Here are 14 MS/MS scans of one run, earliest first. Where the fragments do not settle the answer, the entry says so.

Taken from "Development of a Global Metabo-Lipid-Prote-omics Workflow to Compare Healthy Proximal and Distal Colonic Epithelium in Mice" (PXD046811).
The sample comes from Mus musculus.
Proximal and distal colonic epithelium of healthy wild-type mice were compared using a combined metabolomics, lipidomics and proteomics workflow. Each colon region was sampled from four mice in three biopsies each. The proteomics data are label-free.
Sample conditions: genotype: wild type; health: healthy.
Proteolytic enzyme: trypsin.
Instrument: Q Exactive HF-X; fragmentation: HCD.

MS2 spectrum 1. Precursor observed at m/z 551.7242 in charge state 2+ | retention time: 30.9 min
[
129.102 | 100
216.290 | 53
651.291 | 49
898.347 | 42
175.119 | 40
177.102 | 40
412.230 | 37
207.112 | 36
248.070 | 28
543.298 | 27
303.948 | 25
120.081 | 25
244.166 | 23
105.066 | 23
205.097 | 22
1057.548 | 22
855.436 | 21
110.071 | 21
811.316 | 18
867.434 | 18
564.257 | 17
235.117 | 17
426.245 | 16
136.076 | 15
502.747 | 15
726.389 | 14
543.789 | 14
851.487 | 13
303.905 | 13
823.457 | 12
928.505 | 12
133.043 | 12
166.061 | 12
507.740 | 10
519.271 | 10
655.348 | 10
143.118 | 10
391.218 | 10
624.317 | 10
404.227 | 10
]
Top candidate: GFSC[Carbamidomethyl]SC[Carbamidomethyl]TAGR
Probability: 0.99
Precursor mass error: +0.6 ppm | Intensity explained: 30% | Taxon: Mus musculus | Stretches of unproven order: G1-F2, T7-G9
Peaks accounted for:
- y1, 175.119
- y4, 404.227
- y5, 564.257
- y6, 651.291
- y7, 811.316
- y8, 898.347
- b2, 205.097
- a2, 177.102
- Imm-F, 120.081
- Imm-C(cam), 133.043

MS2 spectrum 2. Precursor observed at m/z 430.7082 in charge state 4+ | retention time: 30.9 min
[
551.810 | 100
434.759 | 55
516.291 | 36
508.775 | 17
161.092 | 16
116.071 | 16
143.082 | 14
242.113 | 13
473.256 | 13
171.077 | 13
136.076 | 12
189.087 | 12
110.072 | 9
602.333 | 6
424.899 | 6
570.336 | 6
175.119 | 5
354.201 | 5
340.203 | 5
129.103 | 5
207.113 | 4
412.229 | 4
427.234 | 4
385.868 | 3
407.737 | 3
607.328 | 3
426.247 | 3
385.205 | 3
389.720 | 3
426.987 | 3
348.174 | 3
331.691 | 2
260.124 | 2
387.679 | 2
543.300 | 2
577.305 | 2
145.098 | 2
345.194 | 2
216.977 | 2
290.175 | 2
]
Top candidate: not identified

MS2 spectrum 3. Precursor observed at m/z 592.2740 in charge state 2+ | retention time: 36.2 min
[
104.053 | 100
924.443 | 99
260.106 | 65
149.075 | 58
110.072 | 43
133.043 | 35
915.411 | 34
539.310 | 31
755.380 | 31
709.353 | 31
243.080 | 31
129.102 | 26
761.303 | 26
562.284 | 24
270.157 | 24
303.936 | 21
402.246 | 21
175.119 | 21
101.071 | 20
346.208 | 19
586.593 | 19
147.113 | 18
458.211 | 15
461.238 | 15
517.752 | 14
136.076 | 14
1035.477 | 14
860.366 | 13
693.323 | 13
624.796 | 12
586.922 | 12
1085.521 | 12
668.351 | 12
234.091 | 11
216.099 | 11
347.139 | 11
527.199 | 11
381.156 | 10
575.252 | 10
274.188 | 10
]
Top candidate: MQSQFTDAQK
Probability: 0.99
Precursor mass error: -0.4 ppm | Intensity explained: 49% | Taxon: Mus musculus | Stretches of unproven order: M1-Q2, A8-Q9
Peaks accounted for:
- y1, 147.113
- y3, 346.208
- y4, 461.238
- y5, 562.284
- y6, 709.353
- y8, 924.443
- b2, 260.106
- b3, 347.139
- y1-H2O, 129.102
- y9-NH3, 1035.477
- y9-H2O^2, 517.752
- b2-NH3, 243.080
- internal QS, 216.099
- Imm-Q, 101.071
- Imm-M, 104.053

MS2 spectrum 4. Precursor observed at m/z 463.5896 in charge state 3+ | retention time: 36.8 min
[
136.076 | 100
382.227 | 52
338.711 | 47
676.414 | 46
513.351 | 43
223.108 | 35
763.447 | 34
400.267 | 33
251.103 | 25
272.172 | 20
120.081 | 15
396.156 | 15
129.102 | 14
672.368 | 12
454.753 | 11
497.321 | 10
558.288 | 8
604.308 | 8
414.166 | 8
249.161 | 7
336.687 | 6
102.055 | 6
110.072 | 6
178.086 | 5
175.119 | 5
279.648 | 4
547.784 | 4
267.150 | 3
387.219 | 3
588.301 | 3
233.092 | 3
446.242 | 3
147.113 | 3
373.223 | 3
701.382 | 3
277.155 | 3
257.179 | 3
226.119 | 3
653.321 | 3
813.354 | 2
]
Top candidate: NKDVFIPQDGKK
Probability: 0.90
Precursor mass error: +0.7 ppm | Intensity explained: 12% | Taxon: Mus musculus | Stretches of unproven order: N1-F5, P7-K11
Peaks accounted for:
- y1, 147.113
- y6, 672.368
- y6^2, 336.687
- b5, 604.308
- y1-H2O, 129.102
- y5-NH3, 558.288
- y5-NH3^2, 279.648
- b2-NH3, 226.119
- Imm-F, 120.081

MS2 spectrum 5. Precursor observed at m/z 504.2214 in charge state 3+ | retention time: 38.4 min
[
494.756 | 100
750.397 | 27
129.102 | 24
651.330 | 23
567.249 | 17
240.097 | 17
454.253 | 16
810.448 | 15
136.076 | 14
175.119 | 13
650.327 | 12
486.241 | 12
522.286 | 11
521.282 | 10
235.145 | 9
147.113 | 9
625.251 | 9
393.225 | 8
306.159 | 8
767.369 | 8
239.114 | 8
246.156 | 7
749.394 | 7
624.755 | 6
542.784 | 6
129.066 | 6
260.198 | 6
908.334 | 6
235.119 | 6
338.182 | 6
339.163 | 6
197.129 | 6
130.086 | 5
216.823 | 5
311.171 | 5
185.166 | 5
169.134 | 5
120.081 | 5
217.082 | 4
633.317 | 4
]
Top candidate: VYDPKNEEDDMR
Probability: 0.90
Precursor mass error: +1.2 ppm | Intensity explained: 17% | Taxon: Mus musculus | Stretches of unproven order: V1-Y2, P4-K5, N6-D10
Peaks accounted for:
- y1, 175.119
- y2, 306.159
- y7, 908.334
- y9^2, 567.249
- y10^2, 624.755
- a2, 235.145
- Imm-Y, 136.076
- y10^2 iso1, 625.251
Probably mixed in: QQVEQFAR (2+), giving y2 246.156, y3 393.225, y4 521.282, y5 650.327, y6 749.394

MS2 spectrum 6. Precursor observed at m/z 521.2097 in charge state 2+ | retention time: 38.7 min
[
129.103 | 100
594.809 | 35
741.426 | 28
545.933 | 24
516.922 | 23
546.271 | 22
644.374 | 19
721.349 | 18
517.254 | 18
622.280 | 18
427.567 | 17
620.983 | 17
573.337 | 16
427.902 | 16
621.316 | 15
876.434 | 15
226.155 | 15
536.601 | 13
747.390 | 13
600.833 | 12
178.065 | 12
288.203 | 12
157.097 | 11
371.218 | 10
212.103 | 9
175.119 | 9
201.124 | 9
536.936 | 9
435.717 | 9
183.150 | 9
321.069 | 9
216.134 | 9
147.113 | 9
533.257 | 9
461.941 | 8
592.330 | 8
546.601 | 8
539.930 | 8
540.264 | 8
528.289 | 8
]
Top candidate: C[Carbamidomethyl]C[Carbamidomethyl]VMMQGR
Probability: 0.90
Precursor mass error: +2.3 ppm | Intensity explained: 8% | Stretches of unproven order: M4-G7
Peaks accounted for:
- y1, 175.119
- y5, 622.280
- y6, 721.349
- b2, 321.069

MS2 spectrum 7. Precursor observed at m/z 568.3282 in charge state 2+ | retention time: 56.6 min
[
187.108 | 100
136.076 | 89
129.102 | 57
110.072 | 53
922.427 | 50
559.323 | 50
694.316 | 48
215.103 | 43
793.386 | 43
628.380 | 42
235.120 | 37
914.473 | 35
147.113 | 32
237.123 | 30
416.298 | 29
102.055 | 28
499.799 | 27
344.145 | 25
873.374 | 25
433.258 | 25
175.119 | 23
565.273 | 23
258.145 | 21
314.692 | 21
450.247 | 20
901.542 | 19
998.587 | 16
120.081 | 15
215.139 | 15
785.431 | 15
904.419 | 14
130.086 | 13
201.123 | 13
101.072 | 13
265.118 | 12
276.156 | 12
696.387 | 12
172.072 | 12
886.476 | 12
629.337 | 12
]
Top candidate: HPGLSIGVVEK
Probability: 0.90
Precursor mass error: +1.9 ppm | Intensity explained: 31% | Taxon: Mus musculus | Stretches of unproven order: G3-V9
Peaks accounted for:
- y1, 147.113
- y2, 276.156
- y9, 901.542
- y10, 998.587
- y10^2, 499.799
- b2, 235.120
- y1-H2O, 129.102
- y1-NH3, 130.086
- y2-H2O, 258.145
- p-H2O^2, 559.323
- Imm-E, 102.055
- Imm-H, 110.072
Probably mixed in: DVEVEDFQR (2+), giving y1 175.119, b2 215.103, b3 344.145, y3 450.247, y4 565.273, y5 694.316, y6 793.386, y7 922.427

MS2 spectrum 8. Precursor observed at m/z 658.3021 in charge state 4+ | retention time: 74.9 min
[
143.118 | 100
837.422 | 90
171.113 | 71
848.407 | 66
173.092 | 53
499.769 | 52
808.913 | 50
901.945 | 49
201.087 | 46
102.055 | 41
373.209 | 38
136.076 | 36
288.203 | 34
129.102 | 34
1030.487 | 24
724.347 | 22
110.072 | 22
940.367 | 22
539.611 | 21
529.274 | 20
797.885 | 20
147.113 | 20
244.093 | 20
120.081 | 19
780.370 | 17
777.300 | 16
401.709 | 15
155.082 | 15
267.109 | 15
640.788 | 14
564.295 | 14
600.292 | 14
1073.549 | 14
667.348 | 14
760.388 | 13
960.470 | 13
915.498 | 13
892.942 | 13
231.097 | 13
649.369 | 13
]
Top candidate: KFC[Carbamidomethyl]FDAVSHTSPVTLYDC[Carbamidomethyl]HSMK
Probability: 0.60
Alternatives: another sequence or form 0.40
Peaks accounted for:
- y1, 147.113
- y6, 777.300
- y7, 940.367
- b11^2, 640.788
- y1-H2O, 129.102
- b14-H2O^2, 780.370
- Imm-H, 110.072
- Imm-F, 120.081
- Imm-Y, 136.076

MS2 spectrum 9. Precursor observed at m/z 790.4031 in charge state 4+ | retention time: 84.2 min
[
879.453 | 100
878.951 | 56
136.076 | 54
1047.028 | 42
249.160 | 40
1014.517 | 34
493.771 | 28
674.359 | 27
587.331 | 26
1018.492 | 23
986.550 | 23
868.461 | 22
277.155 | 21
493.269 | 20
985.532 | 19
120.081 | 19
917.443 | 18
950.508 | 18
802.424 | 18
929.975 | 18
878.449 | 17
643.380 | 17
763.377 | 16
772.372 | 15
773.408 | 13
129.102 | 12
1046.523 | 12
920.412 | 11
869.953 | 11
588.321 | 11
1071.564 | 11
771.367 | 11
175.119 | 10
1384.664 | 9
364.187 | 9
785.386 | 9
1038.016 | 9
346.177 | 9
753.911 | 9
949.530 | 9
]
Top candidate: C[Carbamidomethyl]LREEIHKDLLVTGAYEITDQSGGAGGLR
Probability: 0.90
Precursor mass error: +0.2 ppm | Intensity explained: 35% | Stretches of unproven order: C1-K8, D9-V12, T13-A15, Y16-E17, G23-L28
Peaks accounted for:
- y1, 175.119
- y7, 587.331
- y8, 674.359
- y9, 802.424
- y10, 917.443
- y11, 1018.492
- y21^2, 1047.028
- b12^2, 753.911
- b15^2, 868.461
- b17^2, 1014.517
- y9-NH3, 785.386
- y21-H2O^2, 1038.016
- Imm-Y, 136.076

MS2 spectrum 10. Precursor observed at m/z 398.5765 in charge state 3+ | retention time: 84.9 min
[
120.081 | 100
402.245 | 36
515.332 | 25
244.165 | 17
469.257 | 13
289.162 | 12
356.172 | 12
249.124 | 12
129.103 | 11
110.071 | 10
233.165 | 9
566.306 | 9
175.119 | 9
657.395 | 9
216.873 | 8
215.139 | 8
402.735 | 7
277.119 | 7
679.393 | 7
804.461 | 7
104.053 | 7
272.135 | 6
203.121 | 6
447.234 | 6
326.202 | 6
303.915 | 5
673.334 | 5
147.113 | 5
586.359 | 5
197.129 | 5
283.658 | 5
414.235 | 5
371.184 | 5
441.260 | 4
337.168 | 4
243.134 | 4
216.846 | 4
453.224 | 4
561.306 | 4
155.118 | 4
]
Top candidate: FAHLPLLLNR
Probability: 0.99
Precursor mass error: -0.3 ppm | Intensity explained: 58% | Taxon: Mus musculus | Stretches of unproven order: F1-H3
Peaks accounted for:
- y1, 175.119
- y2, 289.162
- y3, 402.245
- y4, 515.332
- b3, 356.172
- b4, 469.257
- b5, 566.306
- b5^2, 283.658
- b6, 679.393
- y2-NH3, 272.135
- a4, 441.260
- Imm-H, 110.071
- Imm-F, 120.081

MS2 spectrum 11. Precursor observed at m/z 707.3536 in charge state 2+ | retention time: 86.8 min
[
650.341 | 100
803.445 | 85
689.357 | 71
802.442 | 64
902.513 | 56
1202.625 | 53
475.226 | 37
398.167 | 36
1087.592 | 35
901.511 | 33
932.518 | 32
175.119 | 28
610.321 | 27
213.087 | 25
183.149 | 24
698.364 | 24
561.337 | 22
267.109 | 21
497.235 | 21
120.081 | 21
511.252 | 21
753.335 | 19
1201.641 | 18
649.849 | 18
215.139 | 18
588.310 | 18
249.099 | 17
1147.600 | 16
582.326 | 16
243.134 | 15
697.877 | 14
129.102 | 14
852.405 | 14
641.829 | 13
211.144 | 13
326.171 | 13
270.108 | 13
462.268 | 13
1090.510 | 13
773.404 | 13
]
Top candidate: EHSSWDLLGLEK
Probability: 0.60
Alternatives: another sequence or form 0.40
Peaks accounted for:
- y10, 1147.600
- b2, 267.109
- y1-H2O, 129.102
- b2-H2O, 249.099
Probably mixed in: KTESIDVMDAVGSNIVVSTR (3+), giving y1 175.119, y4 462.268, y5 561.337, b7 773.404, y9 932.518, b10 1090.510

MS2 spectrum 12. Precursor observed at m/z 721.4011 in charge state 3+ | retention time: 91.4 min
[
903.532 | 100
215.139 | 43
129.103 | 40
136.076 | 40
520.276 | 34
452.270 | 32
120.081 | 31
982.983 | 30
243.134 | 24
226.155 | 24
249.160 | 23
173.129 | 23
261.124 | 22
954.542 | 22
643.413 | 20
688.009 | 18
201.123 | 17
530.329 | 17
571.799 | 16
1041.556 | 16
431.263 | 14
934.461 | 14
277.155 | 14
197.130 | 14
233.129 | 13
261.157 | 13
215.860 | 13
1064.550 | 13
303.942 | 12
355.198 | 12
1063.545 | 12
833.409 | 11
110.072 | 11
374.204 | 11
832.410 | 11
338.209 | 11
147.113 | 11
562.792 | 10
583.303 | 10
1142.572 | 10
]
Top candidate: EILAEKNFNTVPYIVGINK
Probability: 0.90
Precursor mass error: +1.5 ppm | Intensity explained: 65% | Stretches of unproven order: E1-I2, L3-V11, P12-Y13, G16-I17
Peaks accounted for:
- y1, 147.113
- y2, 261.157
- y4, 431.263
- y5, 530.329
- y6, 643.413
- y8, 903.532
- y8^2, 452.270
- b2, 243.134
- y1-H2O, 129.103
- b3-H2O, 338.209
- b10-H2O^2, 571.799
- a2, 215.139
- internal TV-CO, 173.129
- internal VP, 197.130
- internal TV, 201.123
- internal PY-CO, 233.129
- internal YI-CO, 249.160
- internal PY, 261.124
- internal YI, 277.155
- Imm-F, 120.081
- Imm-Y, 136.076

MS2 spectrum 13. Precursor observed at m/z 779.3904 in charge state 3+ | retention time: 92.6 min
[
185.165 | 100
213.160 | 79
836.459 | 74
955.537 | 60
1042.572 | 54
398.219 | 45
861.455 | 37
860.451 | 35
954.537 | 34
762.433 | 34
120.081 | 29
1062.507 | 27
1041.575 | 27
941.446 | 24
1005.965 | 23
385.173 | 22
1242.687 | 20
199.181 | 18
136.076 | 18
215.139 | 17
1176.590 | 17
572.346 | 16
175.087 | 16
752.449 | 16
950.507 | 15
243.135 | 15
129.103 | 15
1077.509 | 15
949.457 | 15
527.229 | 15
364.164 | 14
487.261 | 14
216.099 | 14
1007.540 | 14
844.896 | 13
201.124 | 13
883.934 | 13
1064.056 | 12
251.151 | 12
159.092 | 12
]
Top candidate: VIIEDGDAYALVQHATLYC[Carbamidomethyl]GK
Probability: 0.90
Precursor mass error: -1.1 ppm | Intensity explained: 35% | Taxon: Mus musculus | Stretches of unproven order: V1-I2, G6-L11, H14-L17, C19-K21
Peaks accounted for:
- y3, 364.164
- y4, 527.229
- y8, 949.457
- y9, 1077.509
- y10, 1176.590
- y16^2, 883.934
- y17^2, 941.446
- y18^2, 1005.965
- y19^2, 1062.507
- b2, 213.160
- y1-H2O, 129.103
- a2, 185.165
- Imm-Y, 136.076

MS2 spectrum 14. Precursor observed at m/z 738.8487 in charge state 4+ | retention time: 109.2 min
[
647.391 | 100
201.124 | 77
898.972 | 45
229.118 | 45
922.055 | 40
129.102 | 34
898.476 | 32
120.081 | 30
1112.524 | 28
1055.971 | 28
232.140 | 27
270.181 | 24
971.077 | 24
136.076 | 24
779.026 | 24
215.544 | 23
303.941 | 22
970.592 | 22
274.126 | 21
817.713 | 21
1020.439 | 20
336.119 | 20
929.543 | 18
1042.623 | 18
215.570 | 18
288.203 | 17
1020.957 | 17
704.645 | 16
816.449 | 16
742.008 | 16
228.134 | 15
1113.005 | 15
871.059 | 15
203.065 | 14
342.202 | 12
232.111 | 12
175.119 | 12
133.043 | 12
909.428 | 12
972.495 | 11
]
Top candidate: DILC[Carbamidomethyl]VQIAGLC[Carbamidomethyl]HDLGHGPFSHMFDGR
Probability: 0.90
Precursor mass error: +0.9 ppm | Intensity explained: 34% | Taxon: Mus musculus | Stretches of unproven order: D1-I2, V5-Q6, G9-D24
Peaks accounted for:
- y1, 175.119
- y2, 232.140
- y18^2, 1020.439
- y19^2, 1055.971
- y20^2, 1112.524
- y20^3, 742.008
- y22^3, 817.713
- y23^3, 871.059
- b2, 229.118
- b3, 342.202
- a2, 201.124
- Imm-F, 120.081
- Imm-C(cam), 133.043